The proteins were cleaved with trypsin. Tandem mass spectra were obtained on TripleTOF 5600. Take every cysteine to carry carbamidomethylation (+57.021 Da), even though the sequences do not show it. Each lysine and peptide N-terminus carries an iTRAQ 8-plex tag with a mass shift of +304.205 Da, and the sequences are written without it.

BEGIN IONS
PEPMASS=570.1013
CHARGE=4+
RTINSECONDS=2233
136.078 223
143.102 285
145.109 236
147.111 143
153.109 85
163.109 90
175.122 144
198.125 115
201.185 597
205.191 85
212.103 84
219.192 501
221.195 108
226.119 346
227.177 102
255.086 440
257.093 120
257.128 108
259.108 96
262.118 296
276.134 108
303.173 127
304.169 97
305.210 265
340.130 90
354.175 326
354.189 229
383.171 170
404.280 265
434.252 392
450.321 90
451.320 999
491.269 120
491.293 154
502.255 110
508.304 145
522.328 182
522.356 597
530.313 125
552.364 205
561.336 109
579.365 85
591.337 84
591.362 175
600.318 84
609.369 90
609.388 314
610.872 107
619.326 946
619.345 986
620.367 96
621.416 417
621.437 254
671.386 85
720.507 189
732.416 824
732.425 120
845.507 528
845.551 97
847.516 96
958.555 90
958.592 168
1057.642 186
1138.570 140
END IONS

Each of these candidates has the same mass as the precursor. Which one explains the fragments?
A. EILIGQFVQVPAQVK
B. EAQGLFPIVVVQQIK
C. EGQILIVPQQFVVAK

Best fit: C
Matched b and y fragment ions: 3 for A, 2 for B and 11 for C.

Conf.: very strong
Fragment matches:
- 305.210: cleaved tag
- 354.175: int PQQ
- 434.252: b1
- 451.320: y1
- 491.269: b2
- 522.356: y2
- 591.337: a3
- 610.872: y8^2+
- 619.326: b3
- 621.416: y3
- 732.416: b4
- 845.507: b5
- 958.592: b6
- 1057.642: b7